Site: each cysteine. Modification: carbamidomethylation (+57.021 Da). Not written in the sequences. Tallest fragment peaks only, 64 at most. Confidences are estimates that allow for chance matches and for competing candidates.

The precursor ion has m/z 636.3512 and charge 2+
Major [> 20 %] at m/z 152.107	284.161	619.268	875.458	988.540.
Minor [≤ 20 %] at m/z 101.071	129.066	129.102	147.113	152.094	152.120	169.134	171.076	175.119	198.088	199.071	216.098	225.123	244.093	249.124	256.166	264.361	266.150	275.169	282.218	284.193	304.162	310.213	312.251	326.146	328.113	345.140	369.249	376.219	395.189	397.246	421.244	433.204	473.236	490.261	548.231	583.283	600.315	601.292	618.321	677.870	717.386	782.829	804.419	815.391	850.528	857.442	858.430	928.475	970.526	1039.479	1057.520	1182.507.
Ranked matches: {"SK[Crotonyl]IASVQNTQK": "99%"}
Mods: crotonylation on K2; Error: -0.2 ppm; Intensity explained: 46%; Organism: Escherichia coli; Order not shown by the fragments: S1-K2
Peak assignments: 101.071 Q immonium, 129.102 y1-H2O, 147.113 y1, 198.088 internal NT-H2O, 216.098 internal NT, 256.166 a2, 266.150 b2-H2O, 275.169 y2, 282.218 internal K[Crotonyl]I-CO, 284.161 b2, 310.213 internal K[Crotonyl]I, 369.249 a3, 376.219 y3, 397.246 b3, 473.236 y4-NH3, 490.261 y4, 600.315 y5-H2O, 601.292 y5-NH3, 618.321 y5, 717.386 y6, 804.419 y7, 857.442 y8-H2O, 858.430 y8-NH3, 875.458 y8, 970.526 y9-H2O, 988.540 y9

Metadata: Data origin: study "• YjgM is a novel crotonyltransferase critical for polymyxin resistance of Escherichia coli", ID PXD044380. Material from Escherichia coli was analysed. Sample details: material: whole-cell protein; genotype: wild type; extract: crotonyl-lysine peptide enrichment. Enzymatic digestion was performed using trypsin. Instrument: Q Exactive (fragmentation by HCD).